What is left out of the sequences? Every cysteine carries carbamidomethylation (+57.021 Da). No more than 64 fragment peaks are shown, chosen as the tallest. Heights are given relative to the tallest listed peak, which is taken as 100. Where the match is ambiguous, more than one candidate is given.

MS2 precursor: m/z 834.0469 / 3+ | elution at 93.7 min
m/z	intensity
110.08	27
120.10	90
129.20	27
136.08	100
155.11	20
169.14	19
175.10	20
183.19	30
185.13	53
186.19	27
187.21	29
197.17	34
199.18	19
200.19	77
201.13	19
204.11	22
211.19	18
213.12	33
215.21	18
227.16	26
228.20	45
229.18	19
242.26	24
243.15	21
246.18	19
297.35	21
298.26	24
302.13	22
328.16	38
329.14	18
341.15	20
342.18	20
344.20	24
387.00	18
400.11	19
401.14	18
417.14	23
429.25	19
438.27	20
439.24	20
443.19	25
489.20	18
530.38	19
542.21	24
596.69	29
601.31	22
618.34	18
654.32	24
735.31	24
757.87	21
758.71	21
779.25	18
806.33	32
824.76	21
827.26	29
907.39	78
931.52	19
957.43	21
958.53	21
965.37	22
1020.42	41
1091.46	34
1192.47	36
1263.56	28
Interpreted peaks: 110.08 imm H, 120.10 imm F, 136.08 imm Y, 200.19 a2, 228.20 b2, 246.18 y2, 344.20 y3-NH3, 596.69 b10 2+, 827.26 b7, 1192.47 b10, 1263.56 b11
Peptide call: NLSVEHFYSDAFTASNNIEDNL
Certainty: probable, 90%
Close rivals: -
Mods: none
Molecular formula: C109H158N28O40
Precursor mass error: -0.1 ppm
Intensity explained: 28%
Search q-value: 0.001
Measured neutral mass: 2499.119 Da
Residues the ladder does not order: N1-L2, S3-F7, Y8-D10, F12-D20, N21-L22

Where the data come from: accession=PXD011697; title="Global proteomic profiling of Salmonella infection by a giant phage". Taxon: Salmonella phage SPN3US. Experimental condition: material: cells; medium: M9CA medium with glucose. Protease for the digest: trypsin. Note that the instrument was Orbitrap Fusion Lumos. Fragment masses are of low resolution, good to about 0.5 m/z.